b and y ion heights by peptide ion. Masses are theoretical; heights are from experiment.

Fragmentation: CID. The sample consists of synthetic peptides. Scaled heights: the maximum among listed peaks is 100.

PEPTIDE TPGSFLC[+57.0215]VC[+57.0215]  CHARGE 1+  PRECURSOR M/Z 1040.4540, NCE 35
343.161 / 4 [b(4)]
438.148 / 12 [y(3)]
490.230 / 11 [b(5)]
551.232 / 7 [y(4)]
603.314 / 12 [b(6)]
698.300 / 1 [y(5)]
763.344 / 15 [b(7)]
842.354 / 8 [y(7)]
862.413 / 100 [b(8)]
939.406 / 11 [y(8)]

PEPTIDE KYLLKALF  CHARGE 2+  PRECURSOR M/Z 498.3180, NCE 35
166.086 / 17 [y(1)]
279.170 / 11 [y(2)]
292.166 / 12 [b(2)]
296.197 / 2 [y(5)^2+]
350.207 / 8 [y(3)]
359.237 / 2 [b(6)^2+]
405.250 / 11 [b(3)]
415.779 / 61 [b(7)^2+]
434.271 / 3 [y(7)^2+]
478.302 / 21 [y(4)]
518.334 / 29 [b(4)]
591.386 / 26 [y(5)]
646.429 / 26 [b(5)]
704.471 / 64 [y(6)]
717.466 / 18 [b(6)]
830.550 / 21 [b(7)]
867.534 / 100 [y(7)]

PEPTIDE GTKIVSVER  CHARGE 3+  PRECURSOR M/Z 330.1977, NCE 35
152.584 / 1 [y(2)^2+]
159.076 / 19 [b(2)]
175.119 / 10 [y(1)]
202.119 / 35 [y(3)^2+]
245.635 / 92 [y(4)^2+]
250.166 / 38 [b(5)^2+]
287.171 / 3 [b(3)]
293.682 / 36 [b(6)^2+]
295.169 / 10 [y(5)^2+]
304.162 / 98 [y(2)]
343.216 / 19 [b(7)^2+]
351.711 / 1 [y(6)^2+]
400.255 / 26 [b(4)]
403.230 / 73 [y(3)]
407.737 / 11 [b(8)^2+]
415.758 / 100 [y(7)^2+]
466.282 / 2 [y(8)^2+]
490.262 / 99 [y(4)]
499.324 / 56 [b(5)]
586.356 / 25 [b(6)]

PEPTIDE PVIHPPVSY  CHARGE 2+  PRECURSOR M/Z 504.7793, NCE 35
182.081 / 35 [y(1)]
197.128 / 12 [b(2)]
269.113 / 57 [y(2)]
272.666 / 2 [b(5)^2+]
310.213 / 5 [b(3)]
321.192 / 2 [b(6)^2+]
370.726 / 32 [b(7)^2+]
414.242 / 41 [b(8)^2+]
447.271 / 66 [b(4)]
465.234 / 6 [y(4)]
544.324 / 10 [b(5)]
562.287 / 100 [y(5)]
641.377 / 2 [b(6)]
699.346 / 8 [y(6)]
740.445 / 90 [b(7)]
812.430 / 36 [y(7)]
827.477 / 52 [b(8)]
911.499 / 5 [y(8)]

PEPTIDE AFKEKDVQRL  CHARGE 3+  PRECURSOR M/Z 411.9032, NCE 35
219.113 / 5 [b(2)]
258.169 / 2 [y(4)^2+]
288.203 / 2 [y(2)]
302.676 / 3 [b(5)^2+]
315.682 / 1 [y(5)^2+]
347.208 / 2 [b(3)]
360.190 / 10 [b(6)^2+]
379.730 / 3 [y(6)^2+]
416.262 / 6 [y(3)]
444.251 / 8 [y(7)^2+]
476.250 / 2 [b(4)]
508.298 / 100 [y(8)^2+]
515.330 / 11 [y(4)]
551.804 / 2 [b(9)^2+]
581.833 / 23 [y(9)^2+]
604.345 / 2 [b(5)]
630.357 / 7 [y(5)]
758.452 / 2 [y(6)]
887.495 / 2 [y(7)]

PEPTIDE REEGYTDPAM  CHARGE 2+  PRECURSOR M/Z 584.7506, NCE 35
221.095 / 3 [y(2)]
318.148 / 62 [y(3)]
415.194 / 3 [b(3)]
426.180 / 2 [b(7)^2+]
433.175 / 23 [y(4)]
472.215 / 3 [b(4)]
474.707 / 42 [b(8)^2+]
510.225 / 55 [b(9)^2+]
534.223 / 14 [y(5)]
635.278 / 18 [b(5)]
697.286 / 2 [y(6)]
736.326 / 26 [b(6)]
754.308 / 2 [y(7)]
851.353 / 100 [b(7)]
883.350 / 2 [y(8)]
948.406 / 5 [b(8)]
1019.443 / 56 [b(9)]

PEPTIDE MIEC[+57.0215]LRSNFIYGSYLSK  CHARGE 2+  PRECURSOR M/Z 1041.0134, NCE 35
347.229 / 9 [y(3)]
374.174 / 2 [b(3)]
510.292 / 12 [y(4)]
534.205 / 2 [b(4)]
539.284 / 3 [y(9)^2+]
576.270 / 6 [b(9)^2+]
597.324 / 9 [y(5)]
632.812 / 3 [b(10)^2+]
647.289 / 3 [b(5)]
654.346 / 33 [y(6)]
714.344 / 6 [b(11)^2+]
717.872 / 1 [y(12)^2+]
742.855 / 4 [b(12)^2+]
774.414 / 3 [y(13)^2+]
786.371 / 8 [b(13)^2+]
803.390 / 16 [b(6)]
817.409 / 57 [y(7)]
854.430 / 41 [y(14)^2+]
867.903 / 6 [b(14)^2+]
890.422 / 7 [b(7)]
918.951 / 24 [y(15)^2+]
924.445 / 5 [b(15)^2+]
930.493 / 19 [y(8)]
967.961 / 3 [b(16)^2+]
975.493 / 6 [y(16)^2+]
1004.465 / 17 [b(8)]
1077.562 / 9 [y(9)]
1151.534 / 35 [b(9)]
1191.604 / 5 [y(10)]
1264.618 / 100 [b(10)]
1278.636 / 14 [y(11)]
1427.681 / 66 [b(11)]
1434.738 / 7 [y(12)]
1484.703 / 18 [b(12)]
1547.822 / 3 [y(13)]
1571.734 / 24 [b(13)]
1707.852 / 7 [y(14)]
1734.798 / 23 [b(14)]
1836.895 / 2 [y(15)]
1847.882 / 33 [b(15)]
1934.914 / 10 [b(16)]

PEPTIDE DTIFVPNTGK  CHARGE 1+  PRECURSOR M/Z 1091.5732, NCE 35
419.225 / 2 [y(4)]
477.234 / 4 [b(4)]
516.278 / 100 [y(5)]
576.303 / 3 [b(5)]
615.346 / 9 [y(6)]
762.414 / 10 [y(7)]
875.499 / 2 [y(8)]
888.446 / 1 [b(8)]
976.546 / 13 [y(9)]

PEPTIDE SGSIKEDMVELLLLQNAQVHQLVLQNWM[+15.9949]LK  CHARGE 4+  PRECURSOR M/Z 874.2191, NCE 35
260.197 / 2 [y(2)]
345.177 / 1 [b(4)]
359.174 / 1 [b(7)^2+]
407.232 / 5 [y(3)]
418.210 / 2 [y(6)^2+]
473.272 / 5 [b(5)]
474.229 / 9 [b(9)^2+]
474.752 / 6 [y(7)^2+]
475.927 / 2 [y(11)^3+]
508.950 / 2 [y(12)^3+]
524.286 / 4 [y(8)^2+]
538.750 / 11 [b(10)^2+]
551.636 / 3 [y(13)^3+]
575.315 / 2 [y(14)^3+]
580.828 / 1 [y(9)^2+]
593.312 / 13 [y(4)]
595.292 / 63 [b(11)^2+]
602.314 / 6 [b(6)]
644.858 / 3 [y(10)^2+]
651.834 / 83 [b(12)^2+]
656.016 / 3 [y(16)^3+]
693.710 / 9 [y(17)^3+]
707.354 / 27 [y(5)]
708.376 / 100 [b(13)^2+]
713.387 / 28 [y(11)^2+]
717.341 / 5 [b(7)]
731.405 / 8 [y(18)^3+]
736.056 / 5 [b(20)^3+]
762.921 / 22 [y(12)^2+]
764.918 / 47 [b(14)^2+]
769.100 / 13 [y(19)^3+]
778.742 / 25 [b(21)^3+]
806.794 / 14 [y(20)^3+]
816.437 / 95 [b(22)^3+]
826.951 / 14 [y(13)^2+]
828.948 / 12 [b(15)^2+]
835.413 / 44 [y(6)]
848.382 / 14 [b(8)]
849.460 / 28 [b(23)^3+]
849.809 / 36 [y(21)^3+]
862.469 / 27 [y(14)^2+]
882.832 / 2 [y(22)^3+]
885.969 / 6 [b(16)^2+]
919.491 / 67 [y(15)^2+]
921.487 / 37 [b(17)^2+]
926.512 / 5 [y(23)^3+]
929.841 / 10 [b(25)^3+]
947.450 / 15 [b(9)]
948.497 / 59 [y(7)]
964.854 / 4 [y(24)^3+]
967.855 / 22 [b(26)^3+]
983.520 / 98 [y(16)^2+]
985.517 / 18 [b(18)^2+]
1007.868 / 9 [y(25)^3+]
1029.881 / 39 [b(27)^3+]
1035.051 / 39 [b(19)^2+]
1040.062 / 95 [y(17)^2+]
1047.566 / 30 [y(8)]
1050.567 / 5 [y(26)^3+]
1076.493 / 23 [b(10)]
1078.893 / 12 [b(28)^3+]
1088.261 / 15 [y(27)^3+]
1096.604 / 54 [y(18)^2+]
1103.580 / 3 [b(20)^2+]
1117.272 / 26 [y(28)^3+]
1153.146 / 11 [y(19)^2+]
1160.650 / 6 [y(9)]
1167.610 / 17 [b(21)^2+]
1189.577 / 19 [b(11)]
1209.688 / 5 [y(20)^2+]
1224.152 / 9 [b(22)^2+]
1273.686 / 23 [b(23)^2+]
1288.708 / 2 [y(10)]
1302.661 / 9 [b(12)]
1330.228 / 7 [b(24)^2+]
1415.745 / 4 [b(13)]
1528.829 / 2 [b(14)]

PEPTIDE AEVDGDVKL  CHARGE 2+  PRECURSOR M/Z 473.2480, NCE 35
201.087 / 52 [b(2)]
260.197 / 16 [y(2)]
300.155 / 16 [b(3)]
359.265 / 13 [y(3)]
373.208 / 11 [y(7)^2+]
407.701 / 17 [b(8)^2+]
415.182 / 9 [b(4)]
437.729 / 3 [y(8)^2+]
531.314 / 12 [y(5)]
587.231 / 10 [b(6)]
646.341 / 48 [y(6)]
686.299 / 27 [b(7)]
745.409 / 100 [y(7)]
814.394 / 30 [b(8)]

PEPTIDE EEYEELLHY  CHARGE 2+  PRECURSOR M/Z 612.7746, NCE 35
182.081 / 7 [y(1)]
259.092 / 15 [b(2)]
273.158 / 2 [y(4)^2+]
319.140 / 63 [y(2)]
422.156 / 28 [b(3)]
432.224 / 64 [y(3)]
483.732 / 55 [y(7)^2+]
522.238 / 12 [b(8)^2+]
545.308 / 100 [y(4)]
548.253 / 1 [y(8)^2+]
551.198 / 2 [b(4)]
674.351 / 77 [y(5)]
680.241 / 4 [b(5)]
793.325 / 3 [b(6)]
803.393 / 39 [y(6)]
906.409 / 6 [b(7)]
966.457 / 27 [y(7)]
1043.468 / 6 [b(8)]